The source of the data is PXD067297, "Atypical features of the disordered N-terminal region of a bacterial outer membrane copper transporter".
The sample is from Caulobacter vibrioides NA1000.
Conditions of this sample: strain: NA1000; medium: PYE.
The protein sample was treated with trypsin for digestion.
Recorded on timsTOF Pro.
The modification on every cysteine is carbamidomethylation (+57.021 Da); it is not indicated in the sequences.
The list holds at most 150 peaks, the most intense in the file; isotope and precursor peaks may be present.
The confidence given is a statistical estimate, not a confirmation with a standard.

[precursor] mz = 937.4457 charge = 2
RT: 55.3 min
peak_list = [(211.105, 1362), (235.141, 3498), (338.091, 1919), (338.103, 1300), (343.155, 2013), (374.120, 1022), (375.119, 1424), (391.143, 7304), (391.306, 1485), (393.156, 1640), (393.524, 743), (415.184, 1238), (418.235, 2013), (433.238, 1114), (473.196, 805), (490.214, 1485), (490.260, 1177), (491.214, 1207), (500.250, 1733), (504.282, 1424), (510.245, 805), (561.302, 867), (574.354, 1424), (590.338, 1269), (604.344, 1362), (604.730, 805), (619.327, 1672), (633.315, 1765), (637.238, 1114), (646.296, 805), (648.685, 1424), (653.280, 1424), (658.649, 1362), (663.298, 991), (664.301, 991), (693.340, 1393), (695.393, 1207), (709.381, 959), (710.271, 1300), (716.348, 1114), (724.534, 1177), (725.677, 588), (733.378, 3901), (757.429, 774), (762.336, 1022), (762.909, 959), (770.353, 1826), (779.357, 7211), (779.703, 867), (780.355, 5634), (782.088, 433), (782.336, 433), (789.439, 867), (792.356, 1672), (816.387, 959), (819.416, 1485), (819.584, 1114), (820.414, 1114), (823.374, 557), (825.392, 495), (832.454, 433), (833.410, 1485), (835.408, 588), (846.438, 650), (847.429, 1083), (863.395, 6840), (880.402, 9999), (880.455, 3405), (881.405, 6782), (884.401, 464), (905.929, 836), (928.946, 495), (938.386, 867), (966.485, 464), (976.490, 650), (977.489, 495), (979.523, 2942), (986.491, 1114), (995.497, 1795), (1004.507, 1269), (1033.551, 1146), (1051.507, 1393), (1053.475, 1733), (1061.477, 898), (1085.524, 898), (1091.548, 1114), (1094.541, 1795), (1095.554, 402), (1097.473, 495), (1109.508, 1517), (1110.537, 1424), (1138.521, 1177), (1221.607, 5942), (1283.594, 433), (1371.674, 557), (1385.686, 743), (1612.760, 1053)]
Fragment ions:
- y3-NH3, 374.120
- y3, 391.143
- int PTTD, 415.184
- y4-NH3, 473.196
- y4, 490.214
- b5-H2O, 500.250
- int LYVQ, 504.282
- y5, 653.280
- int PTTDFT, 663.298
- b7-H2O, 762.336
- y7, 823.374
- b8-H2O, 863.395
- y8, 880.402
- y8 isotope, 881.405
- precursor-NH3++, 928.946
- b9-H2O, 976.490
- b9-H2O isotope, 977.489
- b10, 1051.507
- y10, 1094.541
- b12, 1221.607
Peptide: AFPTTDFTLGGLYVQDE
Assignment confidence: 90%
Mods: none
Molecular formula: C86H124N18O29
Precursor error: -0.7 ppm
Protein: TonB-dependent outer membrane channel HutA (hutA, A0A0H3CA06)
Protein positions: 414-430
Protein's organism: Caulobacter vibrioides
Precursor neutral mass: 1872.877 Da